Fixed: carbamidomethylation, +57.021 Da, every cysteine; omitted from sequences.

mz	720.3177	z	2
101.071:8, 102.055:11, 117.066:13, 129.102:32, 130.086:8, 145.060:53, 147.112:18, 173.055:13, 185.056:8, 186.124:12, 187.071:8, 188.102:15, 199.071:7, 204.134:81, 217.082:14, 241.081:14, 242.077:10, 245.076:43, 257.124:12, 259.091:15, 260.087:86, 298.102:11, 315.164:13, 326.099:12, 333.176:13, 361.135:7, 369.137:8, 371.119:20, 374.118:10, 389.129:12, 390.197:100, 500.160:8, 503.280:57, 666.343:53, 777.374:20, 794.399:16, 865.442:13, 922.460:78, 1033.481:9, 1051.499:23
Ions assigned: 147.112 y1 +K; 204.134 y2 +G; 333.176 y3 +E; 390.197 y4 +G; 503.280 y5 +L; 666.343 y6 +Y; 794.399 y7 +Q; 865.442 y8 +A; 922.460 y9 +G; 1051.499 y10 +E; 145.060 b2 +SG; 260.087 b3 +D; 389.129 b4 +E; 129.102 y1-18; 130.086 y1-17; 186.124 y2-18; 315.164 y3-18; 777.374 y7-17; 1033.481 y10-18; 242.077 b3-18; 371.119 b4-18; 500.160 b5-18; 117.066 a2; 361.135 a4; 173.055 int. GD; 187.071 int. EG; 217.082 int. DE-28; 241.081 int. EE-18; 245.076 int. DE; 257.124 int. GAQ; 259.091 int. EE; 374.118 int. DEE; 101.071 immonium Q; 102.055 immonium E
Matches:
1. SGDEEGAQYLGEGK: almost certain, 99%
Formula: C59H90N16O26 | Precursor error: -0.3 ppm | Explained intensity: 94% | Cleavages seen: 12 of 13 | Residues whose order the peaks leave open: S1-G2

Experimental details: The digestion used trypsin. What were the spectra measured on? Q Exactive. Note that fragments of known charge are reported as if singly charged.